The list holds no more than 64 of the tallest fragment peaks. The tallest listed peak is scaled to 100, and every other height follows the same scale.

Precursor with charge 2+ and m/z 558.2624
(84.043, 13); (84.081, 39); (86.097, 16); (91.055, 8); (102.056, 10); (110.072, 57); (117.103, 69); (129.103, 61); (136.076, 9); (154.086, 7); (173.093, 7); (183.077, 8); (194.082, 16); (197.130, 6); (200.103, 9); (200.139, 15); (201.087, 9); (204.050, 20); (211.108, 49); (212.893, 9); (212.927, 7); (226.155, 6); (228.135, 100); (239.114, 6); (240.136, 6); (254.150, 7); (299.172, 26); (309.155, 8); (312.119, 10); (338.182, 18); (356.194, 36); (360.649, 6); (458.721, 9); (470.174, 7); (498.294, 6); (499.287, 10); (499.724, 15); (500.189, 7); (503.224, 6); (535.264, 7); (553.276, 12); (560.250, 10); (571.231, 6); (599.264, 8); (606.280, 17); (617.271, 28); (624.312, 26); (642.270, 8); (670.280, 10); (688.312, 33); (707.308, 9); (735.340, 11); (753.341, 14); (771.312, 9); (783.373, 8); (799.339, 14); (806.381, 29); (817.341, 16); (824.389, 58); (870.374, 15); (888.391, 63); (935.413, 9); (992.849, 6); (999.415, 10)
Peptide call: VQAEAGGM(ox)HTV (prob. 99%)
Modifications: oxidation on M8
Formula: C45H74N14O17S
Calculated mass: 1114.5077 Da
Precursor error: +2.3 ppm
Bonds covered: 8 of 10
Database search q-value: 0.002
Protein: Regulator of chromosome condensation (RCC1, P18754)
Residues: 70-80
Stretches of unproven order: V1-Q2, H9-T10
Fragment matches: y3 = 356.194, y4 = 503.224, y5 = 560.250, y6 = 617.271, y7 = 688.312, y8 = 817.341, y9 = 888.391, b2 = 228.135, b3 = 299.172, b10 2+ = 499.724, y3-H2O = 338.182, y6-CH4SO = 553.276, y6-H2O = 599.264, y7-CH4SO = 624.312, y8-H2O = 799.339, y9-CH4SO = 824.389, y9-H2O = 870.374, y10-NH3 = 999.415, b2-NH3 = 211.108, a2 = 200.139, AE-CO internal = 173.093, AE-H2O internal = 183.077, QA internal = 200.103, AE internal = 201.087, HT internal = 239.114, imm. E-H2O = 84.043, imm. E = 102.056, imm. H = 110.072

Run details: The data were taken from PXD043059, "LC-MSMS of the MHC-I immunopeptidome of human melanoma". Sampled organism(s): Homo sapiens. The sample: extract: MHC class I immunoprecipitated peptides. Protease treatment was omitted before the peptides were measured. The mass spectrometer was orbitrap.